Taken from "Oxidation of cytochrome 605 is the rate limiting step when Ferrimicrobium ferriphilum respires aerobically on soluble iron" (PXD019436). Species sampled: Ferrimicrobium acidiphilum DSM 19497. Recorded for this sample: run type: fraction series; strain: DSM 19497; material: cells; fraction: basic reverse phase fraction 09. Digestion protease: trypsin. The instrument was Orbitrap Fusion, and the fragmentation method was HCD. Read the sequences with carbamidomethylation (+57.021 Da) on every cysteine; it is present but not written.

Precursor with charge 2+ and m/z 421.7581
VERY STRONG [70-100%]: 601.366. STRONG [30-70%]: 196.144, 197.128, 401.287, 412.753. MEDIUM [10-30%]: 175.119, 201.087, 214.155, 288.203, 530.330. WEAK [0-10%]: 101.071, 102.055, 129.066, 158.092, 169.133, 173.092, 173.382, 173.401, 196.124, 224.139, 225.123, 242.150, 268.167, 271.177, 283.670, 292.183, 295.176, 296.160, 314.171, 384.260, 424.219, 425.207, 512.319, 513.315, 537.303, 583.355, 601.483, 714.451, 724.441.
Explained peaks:
101.071: a1
102.055: imm(E)
158.092: y1-NH3
173.092: int(AE-CO)
175.119: y1
201.087: int(AE)
214.155: a2
224.139: b2-H2O
225.123: b2-NH3
242.150: b2
271.177: y2-NH3
288.203: y2
292.183: y5-H2O 2+
295.176: b3-H2O
296.160: b3-NH3
314.171: int(IAE)
384.260: y3-NH3
401.287: y3
412.753: precursor-H2O 2+
424.219: b4-H2O
425.207: b4-NH3
512.319: y4-H2O
530.330: y4
537.303: b5-H2O
583.355: y5-H2O
601.366: y5
714.451: y6
Proposed peptide: QIAELLR
Certainty: 0.99
Theoretical neutral mass: 841.5022 Da
Share of listed intensity explained: 77%
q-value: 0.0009
Source protein: Heptaprenyl diphosphate synthase component 2 (hepT, A0A0D8FXI8)
Neutral mass: 841.502 Da
Residues the ladder does not order: none